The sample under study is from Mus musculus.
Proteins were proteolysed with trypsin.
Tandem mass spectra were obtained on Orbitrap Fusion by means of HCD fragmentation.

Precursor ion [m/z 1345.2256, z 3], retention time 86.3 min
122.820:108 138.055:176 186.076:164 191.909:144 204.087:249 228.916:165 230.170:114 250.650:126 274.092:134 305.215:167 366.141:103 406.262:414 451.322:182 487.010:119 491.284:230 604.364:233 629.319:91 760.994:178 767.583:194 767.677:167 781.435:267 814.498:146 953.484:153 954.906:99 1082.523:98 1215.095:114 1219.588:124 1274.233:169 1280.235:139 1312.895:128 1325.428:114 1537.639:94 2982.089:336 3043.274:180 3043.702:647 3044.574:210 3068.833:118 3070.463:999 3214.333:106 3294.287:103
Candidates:
1) [+304.2071]-TPTPLM[+15.9949]ANDS[+79.9663]TETS[+79.9663]EAGEEEEDHEGDSENK[+304.2071]	very low
2) [+304.2071]-TPTPLM[+15.9949]ANDS[+79.9663]T[+79.9663]ETSEAGEEEEDHEGDSENK[+304.2071]	very low
3) [+304.2071]-TPTPLM[+15.9949]ANDS[+79.9663]TET[+79.9663]SEAGEEEEDHEGDSENK[+304.2071]	very low
4) [+304.2071]-TPTPLM[+15.9949]ANDST[+79.9663]ETS[+79.9663]EAGEEEEDHEGDSENK[+304.2071]	very low
Same sequence; the site is what is uncertain.
Labelled peaks for the leading candidate:
451.322 → y1
781.435 → y4
953.484 → y6
1082.523 → y7
1219.588 → y8
406.262 → b1
604.364 → b3
814.498 → b5
305.215 → tag ion